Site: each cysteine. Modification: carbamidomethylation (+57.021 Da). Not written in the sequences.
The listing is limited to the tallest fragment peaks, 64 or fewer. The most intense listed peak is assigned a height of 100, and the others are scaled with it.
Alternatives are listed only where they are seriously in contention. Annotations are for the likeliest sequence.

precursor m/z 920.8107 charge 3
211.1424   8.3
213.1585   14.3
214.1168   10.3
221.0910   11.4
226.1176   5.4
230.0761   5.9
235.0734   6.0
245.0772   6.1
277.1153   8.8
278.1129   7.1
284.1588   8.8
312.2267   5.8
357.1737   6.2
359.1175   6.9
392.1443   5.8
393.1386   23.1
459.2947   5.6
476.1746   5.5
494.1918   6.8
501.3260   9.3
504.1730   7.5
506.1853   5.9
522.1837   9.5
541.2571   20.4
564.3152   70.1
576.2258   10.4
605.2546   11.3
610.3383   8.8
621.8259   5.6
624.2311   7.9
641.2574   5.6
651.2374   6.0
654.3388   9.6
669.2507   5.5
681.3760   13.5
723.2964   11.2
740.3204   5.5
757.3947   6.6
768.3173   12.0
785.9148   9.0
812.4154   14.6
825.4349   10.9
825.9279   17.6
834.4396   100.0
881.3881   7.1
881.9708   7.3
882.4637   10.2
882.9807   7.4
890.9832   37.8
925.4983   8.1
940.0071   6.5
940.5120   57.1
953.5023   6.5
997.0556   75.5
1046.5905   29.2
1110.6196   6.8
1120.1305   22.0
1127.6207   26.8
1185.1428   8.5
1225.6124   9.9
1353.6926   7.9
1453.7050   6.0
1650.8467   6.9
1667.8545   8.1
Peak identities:
m/z 501.3260: y4
m/z 1127.6207: y11
m/z 564.3152: y11^2
m/z 621.8259: y12^2
m/z 757.3947: y15^2
m/z 785.9148: y16^2
m/z 1667.8545: y17
m/z 834.4396: y17^2
m/z 890.9832: y18^2
m/z 940.5120: y19^2
m/z 997.0556: y20^2
m/z 1046.5905: y21^2
m/z 1120.1305: y22^2
m/z 221.0910: b2
m/z 278.1129: b3
m/z 393.1386: b4
m/z 522.1837: b5
m/z 669.2507: b6
m/z 768.3173: b7
m/z 881.3881: b8
m/z 1225.6124: y12-17
m/z 1650.8467: y17-17
m/z 825.4349: y17-18^2
m/z 825.9279: y17-17^2
m/z 881.9708: y18-18^2
m/z 882.4637: y18-17^2
m/z 504.1730: b5-18
m/z 651.2374: b6-18
m/z 641.2574: a6
m/z 740.3204: a7
m/z 211.1424: int(LP)
m/z 213.1585: int(VI)
m/z 230.0761: int(GGD)
m/z 245.0772: int(DE)
m/z 277.1153: int(EF)
m/z 312.2267: int(VIV)
m/z 357.1737: int(IDGA)
m/z 359.1175: int(GGDE)
m/z 392.1443: int(DEF)
m/z 459.2947: int(FVIV)
m/z 541.2571: int(PGTGID)
Top candidate: YGGDEFVIVLPGTGIDGAAQVAEGLRR (99%)
PTMs: none; Error: -5.1 ppm; Bond coverage: 14 of 26; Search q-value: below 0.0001; Protein's organism: Nitrospira moscoviensis; Measured neutral mass: 2759.410 Da

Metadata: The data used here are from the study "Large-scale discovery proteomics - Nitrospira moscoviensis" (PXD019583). The sample material stems from Nitrospira moscoviensis. Sample conditions: run type: fraction series; strain: M-1; genome: NZ_CP011801.1; material: cells; medium: NOB mineral salts medium with nitrite; setting: membrane bioreactor, steady state; extract: soluble protein fraction, high pH reversed-phase fractionated; fraction: high pH fraction 6. Cleaved with trypsin. Source instrument: Q Exactive.